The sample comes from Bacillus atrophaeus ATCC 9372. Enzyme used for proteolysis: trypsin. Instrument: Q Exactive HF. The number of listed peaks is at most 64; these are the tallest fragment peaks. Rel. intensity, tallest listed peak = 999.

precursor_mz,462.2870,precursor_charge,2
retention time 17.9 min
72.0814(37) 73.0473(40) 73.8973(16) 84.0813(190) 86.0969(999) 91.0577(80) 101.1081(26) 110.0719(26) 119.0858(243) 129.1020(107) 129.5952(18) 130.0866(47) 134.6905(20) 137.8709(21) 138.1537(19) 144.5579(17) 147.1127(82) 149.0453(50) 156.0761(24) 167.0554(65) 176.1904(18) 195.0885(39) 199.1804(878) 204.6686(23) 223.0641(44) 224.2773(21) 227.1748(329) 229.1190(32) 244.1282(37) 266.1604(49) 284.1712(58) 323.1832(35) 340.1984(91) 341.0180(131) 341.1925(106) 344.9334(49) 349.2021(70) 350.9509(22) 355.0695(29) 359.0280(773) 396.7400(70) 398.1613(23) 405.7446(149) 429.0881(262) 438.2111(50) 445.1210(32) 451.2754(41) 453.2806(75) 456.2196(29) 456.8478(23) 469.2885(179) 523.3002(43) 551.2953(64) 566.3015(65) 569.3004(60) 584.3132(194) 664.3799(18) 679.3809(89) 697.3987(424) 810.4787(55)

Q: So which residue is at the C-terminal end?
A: Lysine (K)

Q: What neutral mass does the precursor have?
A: In daltons, 922.559, from (m/z − 1.00728) × 2.

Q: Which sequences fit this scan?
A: LLIDKGHK
Confidence in the match: 0.99

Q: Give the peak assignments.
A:
immonium L/I: 86.10
a2+: 199.18
y6+: 697.40
b2+: 227.17
y5+: 584.31
immonium K-NH3: 84.08
y4+: 469.29
y7++: 405.74
y1-H2O+: 129.10
y3+: 341.19
y6-H2O++: 340.20
y6-H2O+: 679.38
y1+: 147.11
p-H2O++: 453.28
y6++: 349.20
y7-H2O++: 396.74
y5-H2O+: 566.30
y2+: 284.17
y7+: 810.48
internal DKGH: 438.21
y2-H2O+: 266.16
y1-NH3+: 130.09
y4-H2O+: 451.28
internal GH: 195.09
internal DK: 244.13
y3-H2O+: 323.18
internal ID: 229.12
immonium K: 101.11
immonium H: 110.07

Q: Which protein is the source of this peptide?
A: Catabolite control protein A (BATR1942_12680, A0ABM5M003), residues 172 to 179.

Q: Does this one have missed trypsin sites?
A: Yes, 1: after K5.

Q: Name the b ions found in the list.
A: b2.

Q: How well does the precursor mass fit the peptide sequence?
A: Against the calculated m/z of 462.2873, the error is -0.6 ppm.